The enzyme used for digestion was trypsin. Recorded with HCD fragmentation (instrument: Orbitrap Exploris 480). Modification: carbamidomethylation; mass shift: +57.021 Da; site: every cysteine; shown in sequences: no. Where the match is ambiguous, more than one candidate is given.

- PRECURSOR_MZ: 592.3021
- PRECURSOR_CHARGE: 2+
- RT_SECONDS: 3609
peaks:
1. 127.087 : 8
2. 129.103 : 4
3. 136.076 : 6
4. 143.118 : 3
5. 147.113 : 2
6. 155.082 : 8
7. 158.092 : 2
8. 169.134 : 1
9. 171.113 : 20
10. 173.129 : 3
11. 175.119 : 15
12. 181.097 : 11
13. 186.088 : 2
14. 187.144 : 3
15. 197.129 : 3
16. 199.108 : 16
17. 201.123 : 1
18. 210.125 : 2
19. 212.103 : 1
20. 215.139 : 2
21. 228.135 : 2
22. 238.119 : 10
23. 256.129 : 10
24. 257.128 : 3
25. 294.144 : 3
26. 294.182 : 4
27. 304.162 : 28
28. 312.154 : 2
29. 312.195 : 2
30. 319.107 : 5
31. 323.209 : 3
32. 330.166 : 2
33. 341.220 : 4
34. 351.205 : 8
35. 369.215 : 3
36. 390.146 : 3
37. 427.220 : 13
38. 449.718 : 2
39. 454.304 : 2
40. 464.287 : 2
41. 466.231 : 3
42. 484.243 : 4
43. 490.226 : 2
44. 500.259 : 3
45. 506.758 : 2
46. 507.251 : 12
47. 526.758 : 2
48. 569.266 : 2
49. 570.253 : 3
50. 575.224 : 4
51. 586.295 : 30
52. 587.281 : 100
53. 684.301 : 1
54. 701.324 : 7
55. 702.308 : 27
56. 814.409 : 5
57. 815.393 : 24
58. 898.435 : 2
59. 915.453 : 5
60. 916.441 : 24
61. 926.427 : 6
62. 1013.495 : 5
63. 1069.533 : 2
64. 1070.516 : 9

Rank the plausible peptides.
LGPTLDPAN[Deamidated]ER
Estimated probability: 98%
Alternative assignments: -

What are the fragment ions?
int. GP-28 127.087
a2 143.118
int. GP 155.082
y1-17 158.092
b2 171.113
y1 175.119
int. PT-18 181.097
int. TL-28 187.144
int. TL-18 197.129
int. PT 199.108
int. TL 215.139
int. GPT-18 238.119
int. GPT 256.129
y5^2+ 294.144
int. PTL-18 294.182
y2 304.162
int. TLD-18 312.154
int. PTL 312.195
int. TLD 330.166
a4 341.220
b4-18 351.205
b4 369.215
int. PTLD 427.220
y8-18^2+ 449.718
b5-18 464.287
y4 490.226
y9^2+ 507.251
y10-18^2+ 526.758
y5-18 569.266
y5-17 570.253
y5 587.281
y6-18 684.301
y6 702.308
y7 815.393
y8-18 898.435
y8 916.441
y9 1013.495
y10 1070.516

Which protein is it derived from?
Low molecular mass lipoprotein PBMHPC-21 (P09337), residues 126 to 136; number of other genes with the same peptide: 1.

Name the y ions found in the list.
y1, y2, y4, y5, y6, y7, y8, y9 and y10.

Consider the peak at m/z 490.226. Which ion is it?
The peak at m/z 490.226 comes from y4, that is, the last 4 residues (ANER), charge 1+.

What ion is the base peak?
m/z 587.281 is assigned as y5, that is, the last 5 residues (PANER), charge 1+.